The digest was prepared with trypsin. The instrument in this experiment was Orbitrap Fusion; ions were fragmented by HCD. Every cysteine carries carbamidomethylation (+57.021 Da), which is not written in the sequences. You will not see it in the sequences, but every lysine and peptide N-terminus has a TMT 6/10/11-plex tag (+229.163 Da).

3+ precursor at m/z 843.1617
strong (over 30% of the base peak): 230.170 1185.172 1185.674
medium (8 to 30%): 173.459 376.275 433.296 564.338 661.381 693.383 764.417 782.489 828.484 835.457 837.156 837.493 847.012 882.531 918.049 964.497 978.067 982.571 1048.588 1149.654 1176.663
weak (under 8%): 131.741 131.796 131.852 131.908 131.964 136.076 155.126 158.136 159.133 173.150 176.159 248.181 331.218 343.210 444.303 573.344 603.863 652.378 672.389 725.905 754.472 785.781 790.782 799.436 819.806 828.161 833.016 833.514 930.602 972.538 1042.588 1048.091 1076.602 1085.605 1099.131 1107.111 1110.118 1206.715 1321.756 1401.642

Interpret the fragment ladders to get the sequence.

In neutral form, the 3+ precursor at m/z 843.1617 has a mass of 2526.463 Da.

The y ions, taken from the C-terminus, build up from water plus a proton (19.018):
y1 376.275: +357.257 = K(+229.16)
y2 433.296: +57.021 = G
y3 564.338: +131.042 = M
y4 693.383: +129.045 = E
y5 764.417: +71.034 = A
y6 835.457: +71.040 = A
y7 964.497: +129.040 = E
y8 1321.756: +357.259 = K(+229.16)
Subtract the last y ion from the whole peptide (MH+): 1205.71 = residues left unassigned

The b ions, taken from the N-terminus, build up from a proton (1.007):
b1 331.218: +330.211 = T with the terminal +229.16
b2 444.303: +113.085 = L/I
b3 573.344: +129.041 = E
b4 930.602: +357.258 = K(+229.16)
b6 1206.715: +276.113 = a gap consistent with E + F

Together the steps give TLEK(276.113 Da)KEAAEMGK, with each open stretch written as its mass. Leu and Ile weigh the same, so both are written L.

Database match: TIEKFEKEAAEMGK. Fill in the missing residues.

276.113 = FE (calculated 276.111)
Calculated mass 2526.454 Da; observed 2526.463 Da.

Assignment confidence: 0.99
What each peak is: tag ion = 230.170; precursor-H2O³⁺ iso1 = 837.493; b8²⁺ = 847.012; b11²⁺ = 982.571; y5 = 764.417; y6 = 835.457; b10²⁺ = 918.049; precursor-H2O³⁺ = 837.156; y3 = 564.338; y8²⁺ = 661.381; b9²⁺ = 882.531; y4 = 693.383; y7 = 964.497; y2 = 433.296; y1 = 376.275; y11²⁺ = 978.067; b12²⁺ iso1 = 1048.588; b7²⁺ = 782.489; b3 = 573.344; y13²⁺ = 1099.131; y8-H2O²⁺ = 652.378; b1 = 331.218; y10²⁺ = 799.436; b6 = 1206.715; y12²⁺ = 1042.588; b12²⁺ = 1048.091; b4 = 930.602; y8 = 1321.756; b2 = 444.303; b6²⁺ = 603.863; b13²⁺ = 1076.602; y9²⁺ = 725.905